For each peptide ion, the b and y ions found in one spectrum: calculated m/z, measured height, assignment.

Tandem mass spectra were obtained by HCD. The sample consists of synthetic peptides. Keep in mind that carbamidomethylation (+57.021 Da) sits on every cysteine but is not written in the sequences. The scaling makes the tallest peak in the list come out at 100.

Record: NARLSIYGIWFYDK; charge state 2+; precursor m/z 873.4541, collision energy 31
(147.113 43) "y1" | (262.140 57) "y2" | (342.188 14) "b3" | (425.203 71) "y3" | (572.271 50) "y4" | (587.822 21) "b10++" | (655.389 14) "b6" | (758.351 50) "y5" |
(818.452 21) "b7" | (875.473 36) "b8" | (928.456 14) "y7" | (988.557 100) "b9" | (1091.520 14) "y8" | (1174.637 57) "b10" | (1321.705 43) "b11" | (1484.769 21) "b12" |
(1599.795 21) "b13"

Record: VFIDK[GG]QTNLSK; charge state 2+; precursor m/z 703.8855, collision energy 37
(147.113 33) "y1" | (234.145 56) "y2" | (247.144 100) "b2" | (347.229 20) "y3" | (360.228 4) "b3" | (461.272 29) "y4" | (466.762 4) "y7++" | (475.255 3) "b4" |
(524.275 7) "y8++" | (562.320 49) "y5" | (580.817 5) "y9++" | (654.351 4) "y10++" | (690.378 37) "y6" | (932.516 31) "y7" | (1047.543 75) "y8" | (1160.627 36) "y9" |
(1307.695 5) "y10"

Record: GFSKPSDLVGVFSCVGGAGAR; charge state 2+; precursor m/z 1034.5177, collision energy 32
(175.119 10) "y1" | (205.097 12) "b2" | (292.129 7) "b3" | (303.178 3) "y3" | (420.224 5) "b4" | (431.236 3) "y5" | (488.258 12) "y6" | (517.277 4) "b5" |
(587.326 4) "y7" | (719.336 10) "b7" | (747.357 6) "y8" | (824.909 4) "y17++" | (832.420 8) "b8" | (834.389 18) "y9" | (888.957 11) "y18++" | (931.488 10) "b9" |
(932.473 9) "y19++" | (981.457 37) "y10" | (1080.526 9) "y11" | (1087.578 4) "b11" | (1137.547 79) "y12" | (1236.615 33) "y13" | (1349.699 24) "y14" | (1464.726 5) "y15" |
(1551.758 9) "y16" | (1648.811 100) "y17"

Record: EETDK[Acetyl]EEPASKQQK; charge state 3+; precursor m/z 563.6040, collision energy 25
(147.113 2) "y1" | (259.092 15) "b2" | (266.166 1) "y4++" | (309.682 2) "y5++" | (345.201 2) "y6++" | (393.727 56) "y7++" | (403.230 2) "y3" | (458.248 30) "y8++" |
(522.770 82) "y9++" | (607.822 63) "y10++" | (618.357 4) "y5" | (645.273 3) "b5" | (665.336 74) "y11++" | (689.394 2) "y6" | (715.860 100) "y12++" | (774.315 2) "b6" |
(780.381 3) "y13++" | (786.447 12) "y7" | (903.358 1) "b7" | (915.489 2) "y8" | (1044.532 1) "y9"

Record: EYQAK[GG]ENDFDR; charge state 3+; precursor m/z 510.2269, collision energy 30
(175.119 46) "y1" | (219.111 4) "y3++" | (276.624 3) "y4++" | (290.146 42) "y2" | (293.113 9) "b2" | (333.646 1) "y5++" | (421.172 5) "b3" | (437.214 100) "y3" |
(489.220 4) "b7++" | (492.209 5) "b4" | (519.236 42) "y7++" | (546.733 7) "b8++" | (552.241 83) "y4" | (554.755 50) "y8++" | (618.784 5) "y9++" | (666.284 95) "y5" |
(700.315 6) "y10++" | (795.327 88) "y6" | (1037.465 6) "y7" | (1108.502 4) "y8"

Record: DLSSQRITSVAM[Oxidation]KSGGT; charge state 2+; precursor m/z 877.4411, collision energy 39
(120.066 6) "y1" | (177.087 10) "y2" | (229.118 53) "b2" | (316.150 18) "b3" | (321.140 7) "y4" | (403.182 3) "b4" | (449.235 52) "y5" | (451.241 7) "b8++" |
(494.757 4) "b9++" | (531.241 6) "b5" | (596.271 4) "y6" | (667.308 3) "y7" | (676.354 5) "y13++" | (687.342 43) "b6" | (789.401 3) "b15++" | (800.426 14) "b7" |
(901.474 18) "b8" | (988.506 64) "b9" | (1087.574 57) "b10" | (1158.611 100) "b11" | (1305.647 12) "b12"

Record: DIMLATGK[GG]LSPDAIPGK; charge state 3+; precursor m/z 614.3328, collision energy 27
(147.113 6) "y1" | (204.134 3) "y2" | (229.118 40) "b2" | (301.187 100) "y3" | (349.198 24) "y7++" | (360.159 26) "b3" | (392.714 7) "y8++" | (414.271 5) "y4" |
(473.243 8) "b4" | (485.308 5) "y5" | (544.280 6) "b5" | (570.325 2) "y10++" | (598.835 7) "y11++" | (600.335 6) "y6" | (645.328 4) "b6" | (649.359 11) "y12++" |
(684.878 27) "y13++" | (697.388 37) "y7" | (741.420 18) "y14++" | (784.420 27) "y8" | (806.940 24) "y15++" | (863.482 2) "y16++" | (897.504 17) "y9" | (944.487 3) "b8" |
(1144.603 2) "b10" | (1196.663 3) "y11"

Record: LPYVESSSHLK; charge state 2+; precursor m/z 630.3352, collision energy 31
(147.113 7) "y1" | (211.144 23) "b2" | (260.197 7) "y2" | (374.207 14) "b3" | (397.256 4) "y3" | (473.276 5) "b4" | (484.288 1) "y4" | (500.740 11) "b9++" |
(525.267 7) "y9++" | (571.320 6) "y5" | (573.793 100) "y10++" | (602.318 5) "b5" | (658.352 21) "y6" | (787.394 48) "y7" | (886.463 53) "y8" | (1000.473 7) "b9" |
(1049.526 52) "y9" | (1113.557 3) "b10" | (1146.579 11) "y10"

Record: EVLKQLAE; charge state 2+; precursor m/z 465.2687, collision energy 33
(148.060 100) "y1" | (219.098 41) "y2" | (229.118 25) "b2" | (460.240 6) "y4" | (470.297 5) "b4" | (588.335 23) "y5" | (598.356 14) "b5" | (701.419 22) "y6" |
(711.440 8) "b6" | (782.477 2) "b7"

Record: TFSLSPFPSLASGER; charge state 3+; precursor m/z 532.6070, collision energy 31
(175.119 21) "y1" | (224.611 3) "y4++" | (249.123 22) "b2" | (260.130 2) "y5++" | (304.162 6) "y2" | (336.155 7) "b3" | (361.183 19) "y3" | (408.714 38) "y8++" |
(448.215 71) "y4" | (482.248 2) "y9++" | (519.252 100) "y5" | (530.775 1) "y10++" | (632.336 33) "y6" | (633.324 11) "b6" | (719.368 46) "y7" | (780.393 21) "b7" |
(816.421 64) "y8" | (963.489 9) "y9" | (964.477 11) "b9" | (1060.542 2) "y10"